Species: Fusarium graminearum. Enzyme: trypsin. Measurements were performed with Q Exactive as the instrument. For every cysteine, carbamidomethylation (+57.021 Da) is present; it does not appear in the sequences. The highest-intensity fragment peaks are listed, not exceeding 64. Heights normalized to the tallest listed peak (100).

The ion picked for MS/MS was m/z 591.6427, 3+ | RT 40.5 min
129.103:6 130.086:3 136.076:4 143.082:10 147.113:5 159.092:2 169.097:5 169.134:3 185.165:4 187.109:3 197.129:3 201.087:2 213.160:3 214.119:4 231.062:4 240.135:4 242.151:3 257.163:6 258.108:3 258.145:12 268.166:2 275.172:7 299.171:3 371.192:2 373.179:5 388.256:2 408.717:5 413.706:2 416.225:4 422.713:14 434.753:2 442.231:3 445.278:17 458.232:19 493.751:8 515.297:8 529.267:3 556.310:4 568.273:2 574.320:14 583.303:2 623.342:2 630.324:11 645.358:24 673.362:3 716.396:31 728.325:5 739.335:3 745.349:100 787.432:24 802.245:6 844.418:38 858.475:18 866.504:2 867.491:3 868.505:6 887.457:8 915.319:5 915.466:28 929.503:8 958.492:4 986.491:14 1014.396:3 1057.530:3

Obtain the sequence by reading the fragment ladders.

The 3+ precursor at m/z 591.6427 corresponds to a neutral mass of 1771.906 Da.

y ladder as read from the C-terminus, with water plus a proton (19.018) as the base:
y1 147.113: +128.095 = K
y2 275.172: +128.059 = Q
y3 388.256: +113.084 = L/I
y4 445.278: +57.022 = G
y5 574.320: +129.042 = E
y6 645.358: +71.038 = A
y7 716.396: +71.038 = A
y8 787.432: +71.036 = A
y9 858.475: +71.043 = A
y10 929.503: +71.028 = A
The last y ion falls 843.41 short of MH+, which corresponds to residues left unassigned

From a start of one proton (1.007), the b ions read from the N-terminal end:
b 416.225: +415.218 = residues left unassigned
b 515.297: +99.072 = V
b 630.324: +115.027 = D
b 745.349: +115.025 = D
b 844.418: +99.069 = V
b 915.466: +71.048 = A
b 986.491: +71.025 = A
b 1057.530: +71.039 = A

Result: [415.218 Da]VDDVAAAAAEGLQK, incomplete where a mass is shown. Read L as L or I.

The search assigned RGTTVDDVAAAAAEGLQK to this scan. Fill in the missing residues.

415.218 = RGTT (calculated 415.218)
Peptide mass: 1771.906 Da (calculated).

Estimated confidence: 0.99
Assignments: 745.349 = b7 | 844.418 = b8 | 716.396 = y7 | 915.466 = b9 | 787.432 = y8 | 645.358 = y6 | 458.232 = b9 2+ | 858.475 = y9 | 445.278 = y4 | 422.713 = b8 2+ | 574.320 = y5 | 986.491 = b10 | 630.324 = b6 | 143.082 = internal AA | 929.503 = y10 | 515.297 = b5 | 887.457 = a9 | 493.751 = b10 2+ | 275.172 = y2 | 129.103 = y1-H2O | 257.163 = y2-H2O | 373.179 = b7 2+ | 147.113 = y1 | 728.325 = b7-NH3 | 214.119 = internal AAA | 958.492 = a10 | 231.062 = internal DD | 556.310 = y5-H2O | 416.225 = b4 | 1057.530 = b11 | 130.086 = y1-NH3 | 242.151 = internal LQ | 258.108 = internal AEG | 299.171 = internal GLQ | 529.267 = b11 2+ | 388.256 = y3 | 371.192 = internal AEGL | 201.087 = internal AE | 413.706 = b8-H2O 2+